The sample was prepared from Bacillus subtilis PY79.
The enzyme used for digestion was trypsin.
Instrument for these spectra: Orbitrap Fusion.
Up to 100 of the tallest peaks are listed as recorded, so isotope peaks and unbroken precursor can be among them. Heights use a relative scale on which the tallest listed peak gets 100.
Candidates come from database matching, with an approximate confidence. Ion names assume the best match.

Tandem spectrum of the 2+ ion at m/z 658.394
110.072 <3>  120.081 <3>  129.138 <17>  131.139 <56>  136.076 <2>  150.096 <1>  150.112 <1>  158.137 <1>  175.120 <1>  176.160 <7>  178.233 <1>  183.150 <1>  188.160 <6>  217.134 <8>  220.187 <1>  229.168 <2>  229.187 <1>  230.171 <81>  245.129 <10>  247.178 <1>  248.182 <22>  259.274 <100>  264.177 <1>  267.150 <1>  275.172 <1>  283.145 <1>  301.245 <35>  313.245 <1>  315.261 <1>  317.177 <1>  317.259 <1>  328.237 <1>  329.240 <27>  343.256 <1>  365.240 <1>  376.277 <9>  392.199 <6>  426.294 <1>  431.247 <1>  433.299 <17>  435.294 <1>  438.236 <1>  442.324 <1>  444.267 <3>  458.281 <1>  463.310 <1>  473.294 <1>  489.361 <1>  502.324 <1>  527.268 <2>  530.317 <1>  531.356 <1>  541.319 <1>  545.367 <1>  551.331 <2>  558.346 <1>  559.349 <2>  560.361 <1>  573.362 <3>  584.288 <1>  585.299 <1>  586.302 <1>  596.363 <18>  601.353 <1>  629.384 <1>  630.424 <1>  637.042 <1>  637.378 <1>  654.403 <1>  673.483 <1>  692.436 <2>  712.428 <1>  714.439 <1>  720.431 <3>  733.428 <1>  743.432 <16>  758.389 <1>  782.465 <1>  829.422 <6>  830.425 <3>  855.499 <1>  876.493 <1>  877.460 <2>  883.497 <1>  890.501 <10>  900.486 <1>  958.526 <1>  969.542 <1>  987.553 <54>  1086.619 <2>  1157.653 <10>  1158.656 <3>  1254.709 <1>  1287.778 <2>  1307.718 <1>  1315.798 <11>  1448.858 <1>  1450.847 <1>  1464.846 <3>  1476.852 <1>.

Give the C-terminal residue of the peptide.
K, lysine.

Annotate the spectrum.
376.28 y1 +K[TMT6plex] | 433.30 y2 +G | 596.36 y3 +Y | 743.43 y4 +F | 890.50 y5 +F | 987.55 y6 +P | 329.24 b1 +[TMT6plex]-V | 426.29 b2 +P | 573.36 b3 +F | 720.43 b4 +F | 883.50 b5 +Y | 301.25 a1 | 545.37 a3 | 692.44 a4 | 855.50 a5 | 392.20 PFF internal | 120.08 immonium F | 136.08 immonium Y | 230.17 cleaved tag | 129.14 reporter ion | 131.14 reporter ion

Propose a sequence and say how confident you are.
[TMT6plex]-VPFFYGK[TMT6plex] (prob. 99%)